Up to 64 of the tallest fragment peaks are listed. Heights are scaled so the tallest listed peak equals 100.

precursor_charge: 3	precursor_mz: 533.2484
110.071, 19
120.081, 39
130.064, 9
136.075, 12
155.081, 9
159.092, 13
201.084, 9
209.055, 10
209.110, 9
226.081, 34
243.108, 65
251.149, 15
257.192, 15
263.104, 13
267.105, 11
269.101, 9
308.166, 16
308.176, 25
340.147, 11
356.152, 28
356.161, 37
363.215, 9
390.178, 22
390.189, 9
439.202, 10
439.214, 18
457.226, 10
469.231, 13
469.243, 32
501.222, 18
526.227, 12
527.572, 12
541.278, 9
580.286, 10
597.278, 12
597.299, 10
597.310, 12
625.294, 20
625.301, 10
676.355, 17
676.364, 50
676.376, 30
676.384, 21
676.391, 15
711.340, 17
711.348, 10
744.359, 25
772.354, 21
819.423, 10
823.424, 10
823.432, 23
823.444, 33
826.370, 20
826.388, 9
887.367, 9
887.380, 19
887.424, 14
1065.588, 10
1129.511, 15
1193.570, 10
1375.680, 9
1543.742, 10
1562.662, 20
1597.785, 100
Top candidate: VAHMWFDNQIHEA - secure, 99%
Modified residues: none
Chemical formula: C72H100N20O20S
Error: +5.6 ppm
Explained intensity: 33%
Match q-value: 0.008
Measured neutral mass: 1596.723 Da
Interpreted peaks: 120.081 [immonium F], 469.243 [y4], 356.152 [y3], 744.359 [a6], 308.176 [b3], 772.354 [b6], 826.370 [y7], 625.294 [b5], 110.071 [immonium H], 887.380 [b7], 439.214 [b4], 501.222 [b8(2+)], 711.340 [y6], 1129.511 [b9], 159.092 [immonium W], 526.227 [int AHMW], 527.572 [p-NH3(3+)], 340.147 [int AHM], 597.299 [y5], 580.286 [y5-NH3], 201.084 [y2-H2O]

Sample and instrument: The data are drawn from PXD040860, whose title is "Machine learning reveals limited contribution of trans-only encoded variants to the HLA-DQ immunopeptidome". Taxonomy: Homo sapiens. Sample conditions: run type: fraction series; strain: IHW09061; material: HLA-homozygous B lymphoblastoid cells; medium: RPMI with 15% fetal bovine serum and sodium pyruvate; extract: HLA-DQ-bound peptides (SPVL3 antibody affinity eluate); fraction: RP-HPLC fraction 21. The peptides went into the measurement without being digested by a protease. The spectra were recorded on TripleTOF 5600.